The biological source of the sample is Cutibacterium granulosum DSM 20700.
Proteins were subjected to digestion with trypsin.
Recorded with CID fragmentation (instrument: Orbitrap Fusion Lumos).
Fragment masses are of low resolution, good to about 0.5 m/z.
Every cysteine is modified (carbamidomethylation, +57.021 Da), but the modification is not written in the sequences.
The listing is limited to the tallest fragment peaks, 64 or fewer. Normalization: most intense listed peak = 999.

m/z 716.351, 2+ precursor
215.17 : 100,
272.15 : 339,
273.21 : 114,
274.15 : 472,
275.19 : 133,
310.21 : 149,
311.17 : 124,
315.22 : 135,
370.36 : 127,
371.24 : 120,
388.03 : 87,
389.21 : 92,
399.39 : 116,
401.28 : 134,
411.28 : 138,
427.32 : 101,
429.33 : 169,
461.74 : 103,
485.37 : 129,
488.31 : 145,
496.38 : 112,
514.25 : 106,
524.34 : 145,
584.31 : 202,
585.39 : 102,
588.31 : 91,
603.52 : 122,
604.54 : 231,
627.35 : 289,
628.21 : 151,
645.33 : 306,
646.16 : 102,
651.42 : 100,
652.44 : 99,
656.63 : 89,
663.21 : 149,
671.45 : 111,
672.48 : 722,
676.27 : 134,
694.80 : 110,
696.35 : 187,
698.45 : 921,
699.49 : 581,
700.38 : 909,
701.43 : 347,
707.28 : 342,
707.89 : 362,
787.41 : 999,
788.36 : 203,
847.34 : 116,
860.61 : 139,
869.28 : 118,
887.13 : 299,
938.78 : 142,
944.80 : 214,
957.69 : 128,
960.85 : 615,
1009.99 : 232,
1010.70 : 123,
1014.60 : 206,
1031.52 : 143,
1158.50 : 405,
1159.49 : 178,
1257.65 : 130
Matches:
* VGTCGGLSPDVDVR	very strong
Modified residues: only the fixed ones; Formula: C58H98N18O22S; Theoretical neutral mass: 1430.6824 Da; Intensity explained: 37%; Observed mass: 1430.687 Da; Stretches of unproven order: V1-C4, G5-L7, P9-D10, V13-R14
Explained peaks:
787.41 y7
700.38 y6
274.15 y2
1158.50 b12
701.43 y6 13C
707.28 p-H2O²⁺
645.33 b7
627.35 b7-H2O
1014.60 y10
788.36 y7 13C
1159.49 b12 13C
628.21 b7-H2O 13C
488.31 y4
1257.65 b13 or y12-H2O
514.25 b6-H2O
646.16 b7 13C
389.21 y3